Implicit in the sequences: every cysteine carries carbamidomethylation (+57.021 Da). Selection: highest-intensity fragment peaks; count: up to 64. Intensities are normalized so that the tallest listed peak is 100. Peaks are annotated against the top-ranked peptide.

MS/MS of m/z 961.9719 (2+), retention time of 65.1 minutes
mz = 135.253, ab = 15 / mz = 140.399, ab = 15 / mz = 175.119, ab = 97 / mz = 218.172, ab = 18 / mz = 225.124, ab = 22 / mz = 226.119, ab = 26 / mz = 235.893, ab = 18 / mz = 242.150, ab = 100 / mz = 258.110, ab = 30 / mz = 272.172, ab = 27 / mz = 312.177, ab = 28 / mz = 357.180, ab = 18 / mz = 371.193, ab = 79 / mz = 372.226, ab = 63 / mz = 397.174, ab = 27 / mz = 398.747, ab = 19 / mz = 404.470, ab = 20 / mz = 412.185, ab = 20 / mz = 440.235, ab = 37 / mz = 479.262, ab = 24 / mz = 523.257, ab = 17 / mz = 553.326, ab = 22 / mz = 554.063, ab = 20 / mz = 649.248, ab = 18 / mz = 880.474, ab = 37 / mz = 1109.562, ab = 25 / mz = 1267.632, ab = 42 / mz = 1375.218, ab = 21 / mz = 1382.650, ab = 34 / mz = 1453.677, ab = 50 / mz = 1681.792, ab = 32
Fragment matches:
- y1, 175.12
- b2-17, 225.12
- b2, 242.15
- internal-QE, 258.11
- y2, 312.18
- internal-QEV, 357.18
- b3, 371.19
- y3, 440.24
- y4, 553.33
- y7, 880.47
- y9, 1109.56
- y11, 1267.63
- y12, 1382.65
- y13, 1453.68
- y15, 1681.79
Matches:
#1 LQEVADASNDAQQIQHR, probability 0.99
Chemical formula: C78H127N27O30
Theoretical neutral mass: 1921.9242 Da
Bonds covered: 11 of 16
Measured neutral mass: 1921.929 Da

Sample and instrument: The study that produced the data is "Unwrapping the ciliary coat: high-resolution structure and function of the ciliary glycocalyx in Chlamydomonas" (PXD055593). The sample material stems from Chlamydomonas reinhardtii. Conditions of this sample: strain: M32; genotype: wild type; material: isolated cilia. The enzyme used for digestion was trypsin. Instrument used: Q Exactive HF. Fragmentation used: HCD.